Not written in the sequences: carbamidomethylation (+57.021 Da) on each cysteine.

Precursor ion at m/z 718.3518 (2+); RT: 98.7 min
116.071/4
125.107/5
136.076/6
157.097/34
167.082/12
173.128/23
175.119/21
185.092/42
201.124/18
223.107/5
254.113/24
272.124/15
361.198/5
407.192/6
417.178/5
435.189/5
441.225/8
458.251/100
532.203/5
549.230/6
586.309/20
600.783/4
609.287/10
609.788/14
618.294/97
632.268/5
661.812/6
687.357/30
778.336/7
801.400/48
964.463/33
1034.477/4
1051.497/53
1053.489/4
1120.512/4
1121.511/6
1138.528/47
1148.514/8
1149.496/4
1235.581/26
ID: LSPSSYNTQPWR (99%)
Chemical formula: C64H94N18O20
Monoisotopic mass: 1434.6892 Da
Mass error: -0.1 ppm
Intensity explained: 92%
Fragment ions: 136.076: Y immonium; 157.097: int(SP-CO); 167.082: int(SP-H2O); 173.128: a(2); 175.119: y(1); 185.092: int(SP); 201.124: b(2); 254.113: int(SPS-H2O); 272.124: int(SPS); 361.198: y(2); 435.189: int(PSSY); 441.225: y(3)-NH3; 458.251: y(3); 549.230: int(PSSYN); 586.309: y(4); 609.287: y(10)-H2O(2+); 609.788: y(10)-H2O(2+) iso1; 618.294: y(10)(2+); 661.812: y(11)(2+); 687.357: y(5); 801.400: y(6); 964.463: y(7); 1034.477: y(8)-NH3; 1051.497: y(8); 1120.512: y(9)-H2O; 1121.511: y(9)-NH3; 1138.528: y(9); 1235.581: y(10)

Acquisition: Sample conditions: organism: Helicobacter pylori. The proteins underwent trypsin digestion.